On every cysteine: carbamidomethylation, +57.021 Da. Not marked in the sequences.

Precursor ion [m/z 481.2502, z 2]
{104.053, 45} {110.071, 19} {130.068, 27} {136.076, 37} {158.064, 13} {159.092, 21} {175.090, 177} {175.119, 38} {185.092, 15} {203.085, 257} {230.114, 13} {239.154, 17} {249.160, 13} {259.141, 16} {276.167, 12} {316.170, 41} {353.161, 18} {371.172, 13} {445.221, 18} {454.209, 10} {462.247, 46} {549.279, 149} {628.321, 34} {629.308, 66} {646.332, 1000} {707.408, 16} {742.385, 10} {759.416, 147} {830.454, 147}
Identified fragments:
175.119,y1
276.167,y2
462.247,y3
549.279,y4
646.332,y5
759.416,y6
830.454,y7
203.085,b2
316.170,b3
259.141,y2-NH3
445.221,y3-NH3
628.321,y5-H2O
629.308,y5-NH3
742.385,y6-NH3
175.090,a2
185.092,PS internal
353.161,PSW-H2O internal
371.172,PSW internal
104.053,imm(M)
159.092,imm(W)
First choice: MALPSWTR (0.99)
Chemical formula: C43H68N12O11S; Explained intensity: 93%; Observed mass: 960.486 Da; Order not shown by the fragments: none

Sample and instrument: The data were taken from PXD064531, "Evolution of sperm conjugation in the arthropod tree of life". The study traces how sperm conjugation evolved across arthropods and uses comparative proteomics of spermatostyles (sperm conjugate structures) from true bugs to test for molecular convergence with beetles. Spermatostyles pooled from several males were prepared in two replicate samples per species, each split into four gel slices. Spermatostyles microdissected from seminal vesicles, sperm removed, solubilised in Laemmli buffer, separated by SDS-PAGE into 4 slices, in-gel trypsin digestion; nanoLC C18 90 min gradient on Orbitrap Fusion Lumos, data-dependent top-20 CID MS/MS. Sample conditions: organism: Cuerna striata; material: spermatostyles (pooled from several males); extract: SDS-PAGE gel slice, in-gel tryptic digest; fraction: gel slice 3. Protein digestion was performed with trypsin. MS used: Orbitrap Fusion Lumos.